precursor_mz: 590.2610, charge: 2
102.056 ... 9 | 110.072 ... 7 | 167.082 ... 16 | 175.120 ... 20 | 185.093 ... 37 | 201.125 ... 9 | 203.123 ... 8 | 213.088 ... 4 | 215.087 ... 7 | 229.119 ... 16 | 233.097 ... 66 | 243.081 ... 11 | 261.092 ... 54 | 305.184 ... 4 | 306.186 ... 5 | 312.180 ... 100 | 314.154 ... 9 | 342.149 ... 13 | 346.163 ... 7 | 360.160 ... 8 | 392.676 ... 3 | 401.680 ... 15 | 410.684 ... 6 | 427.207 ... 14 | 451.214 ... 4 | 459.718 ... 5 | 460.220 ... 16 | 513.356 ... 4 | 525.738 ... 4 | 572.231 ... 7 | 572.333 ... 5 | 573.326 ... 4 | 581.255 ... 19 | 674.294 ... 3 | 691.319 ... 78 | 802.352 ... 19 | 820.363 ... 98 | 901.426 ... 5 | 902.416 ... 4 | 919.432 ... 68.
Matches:
1. EMVETYDHR (0.99)
Calculated monoisotopic mass: 1178.5026 Da | Explained intensity: 85% | Bonds covered: 7 of 8 | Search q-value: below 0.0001 | Organism: Acididesulfobacillus acetoxydans | Neutral mass: 1178.507 Da | Residues whose order the peaks leave open: T5-Y6
Interpreted peaks: {"175.120": "y1 +R", "312.180": "y2 +H", "427.207": "y3 +D", "691.319": "y5 +TY", "346.163": "y5^2", "820.363": "y6 +E", "410.684": "y6^2", "919.432": "y7 +V", "460.220": "y7^2", "525.738": "y8^2 +M", "261.092": "b2 +EM", "360.160": "b3 +V", "674.294": "y5-17", "802.352": "y6-18", "401.680": "y6-18^2", "901.426": "y7-18", "451.214": "y7-18^2", "243.081": "b2-18", "342.149": "b3-18", "102.056": "a1", "233.097": "a2", "581.255": "precursor-18^2", "201.125": "internal VE-28", "229.119": "internal VE", "110.072": "Imm-H"}

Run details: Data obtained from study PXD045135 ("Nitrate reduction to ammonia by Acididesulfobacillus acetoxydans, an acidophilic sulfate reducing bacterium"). The analysed material came from Acididesulfobacillus acetoxydans. Sample details: strain: DSM 29876; material: cells; medium: anoxic basal medium with glycerol and yeast extract; time: mid-exponential phase; treatment: nitrate as electron acceptor (20 mM nitrate). Digestion protease: trypsin. Data were collected with HCD fragmentation on Orbitrap Exploris 480.